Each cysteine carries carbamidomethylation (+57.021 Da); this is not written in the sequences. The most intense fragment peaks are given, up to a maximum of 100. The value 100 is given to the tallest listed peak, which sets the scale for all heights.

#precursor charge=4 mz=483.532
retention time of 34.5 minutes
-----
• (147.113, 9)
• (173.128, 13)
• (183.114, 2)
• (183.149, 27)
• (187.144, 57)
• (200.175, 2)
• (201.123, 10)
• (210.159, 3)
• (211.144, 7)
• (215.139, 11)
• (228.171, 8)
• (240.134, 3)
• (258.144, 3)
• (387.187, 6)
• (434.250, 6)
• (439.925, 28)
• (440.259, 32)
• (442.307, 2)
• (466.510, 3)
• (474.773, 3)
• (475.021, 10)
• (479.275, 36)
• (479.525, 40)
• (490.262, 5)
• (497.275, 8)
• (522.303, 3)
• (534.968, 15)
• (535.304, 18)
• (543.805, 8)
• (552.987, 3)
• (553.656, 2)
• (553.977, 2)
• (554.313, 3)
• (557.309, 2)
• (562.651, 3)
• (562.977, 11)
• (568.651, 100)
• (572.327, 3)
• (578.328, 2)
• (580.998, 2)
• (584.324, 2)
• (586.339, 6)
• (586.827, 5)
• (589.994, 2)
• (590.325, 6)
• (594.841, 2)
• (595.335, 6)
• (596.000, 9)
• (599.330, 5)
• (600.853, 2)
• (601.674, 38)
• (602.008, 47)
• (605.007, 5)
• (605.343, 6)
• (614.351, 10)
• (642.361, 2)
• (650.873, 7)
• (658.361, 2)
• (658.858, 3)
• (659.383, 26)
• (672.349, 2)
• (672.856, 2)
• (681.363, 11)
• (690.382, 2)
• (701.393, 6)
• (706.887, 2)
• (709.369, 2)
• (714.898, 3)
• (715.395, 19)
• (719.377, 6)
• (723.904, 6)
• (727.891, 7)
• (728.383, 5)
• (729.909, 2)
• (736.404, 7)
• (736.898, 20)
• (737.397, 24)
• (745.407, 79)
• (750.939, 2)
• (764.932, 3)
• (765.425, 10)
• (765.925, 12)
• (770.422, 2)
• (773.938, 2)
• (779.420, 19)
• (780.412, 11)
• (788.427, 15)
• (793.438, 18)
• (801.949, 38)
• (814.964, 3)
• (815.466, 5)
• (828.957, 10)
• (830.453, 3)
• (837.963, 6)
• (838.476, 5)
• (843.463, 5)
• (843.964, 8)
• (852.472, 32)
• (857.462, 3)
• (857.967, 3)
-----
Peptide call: KVTLGDTLTRRSISQQK
How sure: very high, 99%
Calculated monoisotopic mass: 1930.0960 Da
Matched intensity: 72%
Backbone bonds with an ion: 10 of 16
From protein: Apoptotic chromatin condensation inducer in the nucleus (ACIN1, Q9UKV3)
Measured neutral mass: 1930.099 Da
Interpreted peaks: 147.113 = y1; 173.128 = internal VT-CO; 183.114 = internal VT-H2O; 187.144 = internal TL-CO; 200.175 = a2; 201.123 = internal VT; 210.159 = b2-H2O; 211.144 = b2-NH3; 215.139 = internal TL; 228.171 = b2; 258.144 = y2-NH3; 387.187 = internal TLGD; 439.925 = y11 3+; 440.259 = y11 3+ iso1; 442.307 = b4; 479.275 = precursor-NH3 4+; 479.525 = precursor-NH3 4+ iso1; 490.262 = y4; 497.275 = y13 3+; 534.968 = y14 3+; 535.304 = y14 3+ iso1; 543.805 = y9-NH3 2+; 552.987 = b15 3+; 568.651 = y15 3+; 601.674 = y16 3+; 602.008 = y16 3+ iso1; 614.351 = b6; 650.873 = y11-NH3 2+; 659.383 = y11 2+; 690.382 = y6; 715.395 = b7; 736.404 = y13-H2O 2+; 736.898 = y13-NH3 2+; 737.397 = y13-NH3 2+ iso1; 745.407 = y13 2+; 793.438 = y14-NH3 2+; 801.949 = y14 2+; 843.463 = y15-H2O 2+; 843.964 = y15-NH3 2+; 852.472 = y15 2+

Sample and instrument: The biological material was derived from Homo sapiens. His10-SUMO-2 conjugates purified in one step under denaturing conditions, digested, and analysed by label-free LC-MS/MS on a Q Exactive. Recorded for this sample: strain: U2OS; treatment: hydroxyurea; time: 2 h; extract: His10-SUMO-2 conjugate purification (denaturing). Proteins were proteolysed with trypsin. Ions fragmented via HCD.